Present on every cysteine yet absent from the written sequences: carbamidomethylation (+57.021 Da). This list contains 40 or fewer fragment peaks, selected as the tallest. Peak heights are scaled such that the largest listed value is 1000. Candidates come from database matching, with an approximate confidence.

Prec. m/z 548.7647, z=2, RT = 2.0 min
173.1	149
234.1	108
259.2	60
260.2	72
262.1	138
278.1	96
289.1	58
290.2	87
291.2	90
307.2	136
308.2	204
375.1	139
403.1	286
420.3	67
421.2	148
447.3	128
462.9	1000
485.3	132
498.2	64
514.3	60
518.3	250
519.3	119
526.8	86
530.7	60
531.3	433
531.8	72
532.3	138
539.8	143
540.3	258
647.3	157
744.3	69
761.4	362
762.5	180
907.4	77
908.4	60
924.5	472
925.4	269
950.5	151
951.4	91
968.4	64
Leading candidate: TAYNEAGKDK [99%]
Modifications: none | Formula: C46H73N13O18 | Theoretical neutral mass: 1095.5197 Da | Matched intensity: 58% | Cleavages seen: 8 of 9 | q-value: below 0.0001 | Neutral mass: 1095.515 Da
Ions assigned:
173.1: b2
262.1: y2
308.2: a3
447.3: y4
462.9: y8++
498.2: y9++
518.3: y5
539.8: p-H2O++
647.3: y6
744.3: y7-NH3
761.4: y7
762.5: y7 13C
907.4: y8-NH3
924.5: y8
925.4: y8 13C
950.5: b9
951.4: b9 13C

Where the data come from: The biological material was derived from Prymnesium parvum. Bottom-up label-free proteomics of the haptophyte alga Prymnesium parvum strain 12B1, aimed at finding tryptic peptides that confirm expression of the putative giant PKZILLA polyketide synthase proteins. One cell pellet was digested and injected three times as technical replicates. Conditions of this sample: strain: 12B1; material: lyophilized cell pellet; extract: tryptic peptides (urea/SDS lysate). Peptides were produced with trypsin as the protease. The measurements used Orbitrap Fusion as the mass spectrometer and CID for fragmentation. Fragment tolerance: 0.5 m/z.